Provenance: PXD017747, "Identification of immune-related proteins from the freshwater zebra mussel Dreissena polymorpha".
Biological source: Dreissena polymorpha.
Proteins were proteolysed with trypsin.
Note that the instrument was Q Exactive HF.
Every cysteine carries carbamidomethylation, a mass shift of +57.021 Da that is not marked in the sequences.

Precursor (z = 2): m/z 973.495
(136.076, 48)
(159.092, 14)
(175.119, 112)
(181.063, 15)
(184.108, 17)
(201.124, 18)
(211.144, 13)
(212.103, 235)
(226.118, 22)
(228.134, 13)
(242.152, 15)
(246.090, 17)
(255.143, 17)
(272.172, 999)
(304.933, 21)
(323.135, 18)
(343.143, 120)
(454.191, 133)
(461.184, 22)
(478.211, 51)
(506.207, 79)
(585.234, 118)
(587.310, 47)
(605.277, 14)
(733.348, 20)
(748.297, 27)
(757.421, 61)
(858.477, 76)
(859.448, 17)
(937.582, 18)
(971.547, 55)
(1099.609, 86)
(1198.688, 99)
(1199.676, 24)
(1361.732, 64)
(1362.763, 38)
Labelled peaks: y1 at 175.12, y2 at 272.17, y5 at 587.31, y7 at 757.42, y8 at 858.48, y9 at 971.55, y10 at 1099.61, y11 at 1198.69, y12 at 1361.73, b4 at 454.19, b5 at 585.23, b6 at 748.30, y2-17 at 255.14, internal PN-28 at 184.11, internal LS at 201.12, internal PN at 212.10, internal VQ at 228.13, internal QL at 242.15, internal NM at 246.09, internal PNM at 343.14, internal PNMY at 506.21, internal PNMYV at 605.28, Imm-Y at 136.08
Match: [Acetyl]-AEPNMYVQLTGLSLDPR [very likely, 90%]
Modified residues: acetylation on the N-terminus | Chemical formula: C85H136N22O28S | Calculated monoisotopic mass: 1944.9615 Da | Matched intensity: 89% | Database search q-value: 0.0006 | Observed mass: 1944.975 Da | Residues the ladder does not order: A1-N4, G11-L12, S13-D15